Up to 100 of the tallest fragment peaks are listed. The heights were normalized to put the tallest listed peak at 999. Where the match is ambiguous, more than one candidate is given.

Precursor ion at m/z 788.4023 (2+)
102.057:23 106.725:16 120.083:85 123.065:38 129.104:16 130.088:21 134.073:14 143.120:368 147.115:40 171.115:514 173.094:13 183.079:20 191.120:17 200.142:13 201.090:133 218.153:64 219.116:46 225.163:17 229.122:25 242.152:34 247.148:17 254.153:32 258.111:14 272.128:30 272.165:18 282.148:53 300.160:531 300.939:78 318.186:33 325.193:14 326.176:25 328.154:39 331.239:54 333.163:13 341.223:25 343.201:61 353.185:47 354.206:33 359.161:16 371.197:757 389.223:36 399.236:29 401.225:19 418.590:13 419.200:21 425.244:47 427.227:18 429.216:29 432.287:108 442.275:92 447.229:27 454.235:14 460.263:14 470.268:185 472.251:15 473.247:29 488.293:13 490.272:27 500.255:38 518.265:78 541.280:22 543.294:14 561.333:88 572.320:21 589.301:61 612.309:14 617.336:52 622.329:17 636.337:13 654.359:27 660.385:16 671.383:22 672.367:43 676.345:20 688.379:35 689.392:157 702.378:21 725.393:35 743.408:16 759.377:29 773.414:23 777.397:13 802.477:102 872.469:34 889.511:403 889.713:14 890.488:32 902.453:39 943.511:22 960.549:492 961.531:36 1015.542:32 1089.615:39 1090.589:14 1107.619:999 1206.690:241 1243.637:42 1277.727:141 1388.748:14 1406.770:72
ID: FANPMIEALWNNR
Estimated probability: 0.90
Also possible: -
Molecular formula: C71H106N20O19S
Mass error: +15.0 ppm
Bonds covered: 6 of 12
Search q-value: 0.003
From protein: Glucose-6-phosphate 1-dehydrogenase (zwf, A0A1D2LZM3)
Residues: 195-207
Organism: Brochothrix thermosphacta
Labelled peaks: 702.378 -> y5 | 773.414 -> y6 +A | 902.453 -> y7 +E | 1015.542 -> y8 +I | 1243.637 -> y10 +PM | 622.329 -> y10++ | 219.116 -> b2 +FA | 333.163 -> b3 +N | 191.120 -> a2 | 102.057 -> E immonium | 120.083 -> F immonium
Another precursor seems to contribute: AVEAVFASIQETLAK, charge 2, m/z 788.94; its peaks: 147.115 -> y1 | 171.115 -> b2 | 218.153 -> y2 | 300.160 -> b3 | 331.239 -> y3 | 371.197 -> b4 | 432.287 -> y4 | 470.268 -> b5 | 561.333 -> y5 | 617.336 -> b6 | 688.379 -> b7 | 689.392 -> y6 | 802.477 -> y7 | 889.511 -> y8 | 960.549 -> y9 | 1107.619 -> y10 | 1206.690 -> y11 | 1277.727 -> y12 | 1406.770 -> y13

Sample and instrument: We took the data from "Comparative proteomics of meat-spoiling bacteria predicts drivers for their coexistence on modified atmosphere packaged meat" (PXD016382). Recorded for this sample: material: bacterial cells; medium: meat simulation medium; time: exponential growth phase. The digest was prepared with trypsin. Instrument: Q Exactive HF-X; fragmentation: HCD.